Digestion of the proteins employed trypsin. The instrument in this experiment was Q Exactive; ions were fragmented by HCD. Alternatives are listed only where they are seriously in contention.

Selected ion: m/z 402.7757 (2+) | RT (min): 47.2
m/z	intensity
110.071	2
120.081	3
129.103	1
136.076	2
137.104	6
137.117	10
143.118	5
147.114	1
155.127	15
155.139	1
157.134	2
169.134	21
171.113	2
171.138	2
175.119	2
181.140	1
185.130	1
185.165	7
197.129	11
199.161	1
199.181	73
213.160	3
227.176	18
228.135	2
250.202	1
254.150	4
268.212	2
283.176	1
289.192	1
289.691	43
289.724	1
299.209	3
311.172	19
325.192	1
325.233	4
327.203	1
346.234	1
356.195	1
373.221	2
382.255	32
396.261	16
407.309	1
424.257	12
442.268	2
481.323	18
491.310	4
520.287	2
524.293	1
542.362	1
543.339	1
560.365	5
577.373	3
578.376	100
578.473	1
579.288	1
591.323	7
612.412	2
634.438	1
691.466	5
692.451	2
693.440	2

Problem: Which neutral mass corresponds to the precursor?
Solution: Taking the proton mass 1.00728 off the m/z and then multiplying by 2 gives 803.537 Da.

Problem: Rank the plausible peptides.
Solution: ILPVGGIK[Label:13C(6)15N(2)] (confidence 0.99)

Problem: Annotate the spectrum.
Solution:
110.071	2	?
120.081	3	?
129.103	1	?
136.076	2	?
137.104	6	?
137.117	10	y1-H2O
143.118	5	internal-GI-CO
147.114	1	?
155.127	15	y1
155.139	1	?
157.134	2	?
169.134	21	internal-PV-CO
171.113	2	internal-GI
171.138	2	?
175.119	2	?
181.140	1	?
185.130	1	?
185.165	7	?
197.129	11	internal-PV
199.161	1	?
199.181	73	a2
213.160	3	?
227.176	18	b2
228.135	2	internal-GGI
250.202	1	y2-H2O
254.150	4	internal-PVG
268.212	2	y2
283.176	1	?
289.192	1	?
289.691	43	y6++
289.724	1	?
299.209	3	?
311.172	19	internal-PVGG
325.192	1	?
325.233	4	y3
327.203	1	internal-VGGI
346.234	1	y7++
356.195	1	?
373.221	2	?
382.255	32	y4
396.261	16	?
407.309	1	?
424.257	12	internal-PVGGI
442.268	2	?
481.323	18	y5
491.310	4	?
520.287	2	?
524.293	1	?
542.362	1	?
543.339	1	?
560.365	5	?
577.373	3	?
578.376	100	y6
578.473	1	?
579.288	1	?
591.323	7	?
612.412	2	?
634.438	1	?
691.466	5	y7
692.451	2	?
693.440	2	?

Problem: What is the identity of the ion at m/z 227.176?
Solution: The ion b2 gives the peak at m/z 227.176; it corresponds to the first 2 residues (IL), charge 1+.

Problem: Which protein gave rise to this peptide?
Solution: Lon protease homolog, mitochondrial (LONP1, P36776), residues 889 to 896.

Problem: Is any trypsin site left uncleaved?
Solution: No, none.